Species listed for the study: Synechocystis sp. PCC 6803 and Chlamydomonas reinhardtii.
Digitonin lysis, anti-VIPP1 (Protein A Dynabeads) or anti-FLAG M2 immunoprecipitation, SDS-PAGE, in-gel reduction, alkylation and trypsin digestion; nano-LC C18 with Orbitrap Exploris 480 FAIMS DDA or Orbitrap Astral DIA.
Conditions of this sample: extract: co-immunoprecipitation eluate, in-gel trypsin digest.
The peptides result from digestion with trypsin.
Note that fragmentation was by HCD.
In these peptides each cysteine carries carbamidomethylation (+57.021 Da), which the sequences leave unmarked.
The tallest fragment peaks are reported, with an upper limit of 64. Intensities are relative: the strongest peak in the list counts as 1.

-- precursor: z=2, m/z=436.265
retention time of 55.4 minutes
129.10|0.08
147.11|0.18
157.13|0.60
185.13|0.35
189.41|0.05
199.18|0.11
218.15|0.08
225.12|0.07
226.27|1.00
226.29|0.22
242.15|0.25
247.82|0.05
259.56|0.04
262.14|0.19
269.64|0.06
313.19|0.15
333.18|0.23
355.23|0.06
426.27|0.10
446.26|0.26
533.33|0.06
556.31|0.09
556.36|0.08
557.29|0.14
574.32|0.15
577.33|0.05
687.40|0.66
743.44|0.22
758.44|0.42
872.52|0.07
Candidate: LALQLADK - near certain, 99%
Modified residues: none | Explained intensity: 64% | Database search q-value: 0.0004 | Protein match: Eukaryotic translation initiation factor 3 subunit C (CHLRE_04g217550v5, A0A2K3DTD5) | Organism: Chlamydomonas reinhardtii | Order taken from the database: none
Fragment matches: 129.10 is y1-H2O, 147.11 is y1, 157.13 is a2, 185.13 is b2, 242.15 is int. LQ, 262.14 is y2, 313.19 is int. ALQ, 333.18 is y3, 355.23 is int. LQL, 426.27 is b4, 446.26 is y4, 556.31 is y5-H2O, 557.29 is y5-NH3, 574.32 is y5, 687.40 is y6, 758.44 is y7